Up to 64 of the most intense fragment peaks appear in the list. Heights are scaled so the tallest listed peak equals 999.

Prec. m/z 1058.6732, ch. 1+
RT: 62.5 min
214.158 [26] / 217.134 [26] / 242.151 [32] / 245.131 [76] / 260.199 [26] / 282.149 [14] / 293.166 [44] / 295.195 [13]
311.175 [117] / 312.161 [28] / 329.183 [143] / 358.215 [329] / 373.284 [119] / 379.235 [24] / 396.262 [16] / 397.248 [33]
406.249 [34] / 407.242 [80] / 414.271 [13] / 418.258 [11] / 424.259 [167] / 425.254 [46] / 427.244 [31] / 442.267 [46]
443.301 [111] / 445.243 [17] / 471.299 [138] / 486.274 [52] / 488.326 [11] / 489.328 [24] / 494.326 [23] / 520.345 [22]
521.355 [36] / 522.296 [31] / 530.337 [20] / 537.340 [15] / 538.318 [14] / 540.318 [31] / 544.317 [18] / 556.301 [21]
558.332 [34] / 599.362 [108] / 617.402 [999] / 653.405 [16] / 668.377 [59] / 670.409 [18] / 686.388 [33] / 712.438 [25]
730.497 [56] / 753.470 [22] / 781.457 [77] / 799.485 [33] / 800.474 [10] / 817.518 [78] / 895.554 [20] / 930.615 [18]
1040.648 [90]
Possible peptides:
1) QISIPFLLK [99%]
Modified residues: none
Formula: C52H87N11O12
Mass error: +11.7 ppm
Intensity explained: 71%
Bond coverage: 7 of 8
Taxon: Homo sapiens
Stretches of unproven order: L8-K9
Interpreted peaks:
m/z 260.199: y2 +LK
m/z 373.284: y3 +L
m/z 520.345: y4 +F
m/z 617.402: y5 +P
m/z 730.497: y6 +I
m/z 817.518: y7 +S
m/z 930.615: y8 +I
m/z 242.151: b2 +QI
m/z 329.183: b3 +S
m/z 442.267: b4 +I
m/z 686.388: b6 +PF
m/z 799.485: b7 +L
m/z 800.474: y7-NH3
m/z 424.259: b4-H2O
m/z 522.296: b5-NH3
m/z 668.377: b6-H2O
m/z 781.457: b7-H2O
m/z 895.554: b8-NH3
m/z 214.158: a2
m/z 414.271: a4
m/z 1040.648: prec-H2O
m/z 217.134: internal PF-CO
m/z 245.131: internal PF
m/z 358.215: internal IPF
m/z 445.243: internal SIPF
m/z 471.299: internal IPFL

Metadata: The sample material stems from Homo sapiens. Sample conditions: material: pancreatic islets; clinical group: non-diabetic donor; treatment: none (untreated); extract: HLA class I-bound peptides (W6/32 immunoprecipitation). Keep in mind that nobody digested this sample with a protease before measuring it. The spectra were recorded on timsTOF SCP.